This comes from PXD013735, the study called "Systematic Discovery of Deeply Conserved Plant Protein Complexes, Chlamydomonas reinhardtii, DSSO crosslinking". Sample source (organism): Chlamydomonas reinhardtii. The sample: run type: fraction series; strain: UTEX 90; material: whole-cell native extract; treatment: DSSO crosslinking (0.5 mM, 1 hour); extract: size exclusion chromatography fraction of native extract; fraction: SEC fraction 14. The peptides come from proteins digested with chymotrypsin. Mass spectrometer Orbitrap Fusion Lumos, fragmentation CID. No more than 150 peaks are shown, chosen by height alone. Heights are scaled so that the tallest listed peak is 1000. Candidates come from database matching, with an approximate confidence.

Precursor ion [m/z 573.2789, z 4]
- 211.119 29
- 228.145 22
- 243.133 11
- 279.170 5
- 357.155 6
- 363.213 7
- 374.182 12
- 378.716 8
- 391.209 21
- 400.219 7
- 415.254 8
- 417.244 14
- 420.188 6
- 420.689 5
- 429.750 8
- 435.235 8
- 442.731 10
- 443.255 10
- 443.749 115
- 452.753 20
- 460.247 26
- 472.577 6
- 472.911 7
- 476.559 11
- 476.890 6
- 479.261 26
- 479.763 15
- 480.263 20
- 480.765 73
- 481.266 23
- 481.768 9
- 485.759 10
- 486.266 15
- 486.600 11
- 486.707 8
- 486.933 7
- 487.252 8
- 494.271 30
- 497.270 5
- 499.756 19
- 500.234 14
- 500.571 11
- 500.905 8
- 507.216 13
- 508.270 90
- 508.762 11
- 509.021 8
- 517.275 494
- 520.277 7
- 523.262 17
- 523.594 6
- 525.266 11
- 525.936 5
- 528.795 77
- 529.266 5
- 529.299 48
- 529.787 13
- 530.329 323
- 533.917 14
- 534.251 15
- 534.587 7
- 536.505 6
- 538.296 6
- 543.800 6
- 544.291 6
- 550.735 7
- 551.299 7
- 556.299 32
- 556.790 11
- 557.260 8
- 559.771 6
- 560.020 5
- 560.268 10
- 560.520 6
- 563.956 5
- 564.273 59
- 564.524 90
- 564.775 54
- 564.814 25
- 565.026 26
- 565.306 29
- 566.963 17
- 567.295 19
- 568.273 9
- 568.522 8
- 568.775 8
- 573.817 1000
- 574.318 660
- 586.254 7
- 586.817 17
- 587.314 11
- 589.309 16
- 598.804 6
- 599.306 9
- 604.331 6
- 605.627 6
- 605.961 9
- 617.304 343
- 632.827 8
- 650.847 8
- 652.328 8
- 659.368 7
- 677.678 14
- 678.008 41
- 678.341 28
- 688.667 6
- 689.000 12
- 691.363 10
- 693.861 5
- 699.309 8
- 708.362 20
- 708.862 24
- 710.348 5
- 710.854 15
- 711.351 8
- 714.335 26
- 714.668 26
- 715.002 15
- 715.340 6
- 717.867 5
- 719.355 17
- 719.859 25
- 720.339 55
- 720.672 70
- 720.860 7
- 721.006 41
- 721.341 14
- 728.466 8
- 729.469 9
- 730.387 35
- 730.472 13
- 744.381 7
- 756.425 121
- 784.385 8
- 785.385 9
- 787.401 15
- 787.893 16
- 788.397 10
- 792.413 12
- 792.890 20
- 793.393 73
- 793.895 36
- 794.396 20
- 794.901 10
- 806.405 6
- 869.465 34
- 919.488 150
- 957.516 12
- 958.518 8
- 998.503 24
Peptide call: AHVDFESADQAQKATSKAGSEL - 0.90
Mods: none
Elemental formula: C96H152N28O37
Calculated monoisotopic mass: 2289.0873 Da
Share of listed intensity explained: 9%
Cleavages seen: 10 of 21
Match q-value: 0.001
Protein: RRM domain-containing protein (CHLRE_06g275100v5, A0A2K3DNK6)
Species: Chlamydomonas reinhardtii
Precursor neutral mass: 2289.086 Da
Assigned peaks: b21(3+)+i at 720.67; b21(3+) at 720.34; b21(3+)+2i at 721.01; b13(2+) at 714.34; y14-18(2+)+i at 708.86; y14-18(2+) at 708.36; y12-18(2+) at 586.82; y16-17(2+) at 787.89; b15(3+)+i at 534.25; y16-18(2+) at 787.40; b21(3+)+3i at 721.34; b15(3+) at 533.92; b14(3+) at 500.23; y8 at 792.41; b13(3+) at 476.56; y2-18 at 243.13; y12-18(2+)+i at 587.31; b14(3+)+i at 500.57; y7 at 691.36; y16-17(2+)+i at 788.40; b17(3+)+i at 605.96; b6 at 699.31; y13-18(2+) at 650.85; b14(3+)+2i at 500.91; b9(2+) at 486.71; b11(2+) at 586.25; y11-18(2+) at 551.30; b10(2+) at 550.74; b15(3+)+2i at 534.59; b17(3+) at 605.63; b8-18(2+) at 420.19; b13(3+)+i at 476.89; y6 at 604.33; b8-18(2+)+i at 420.69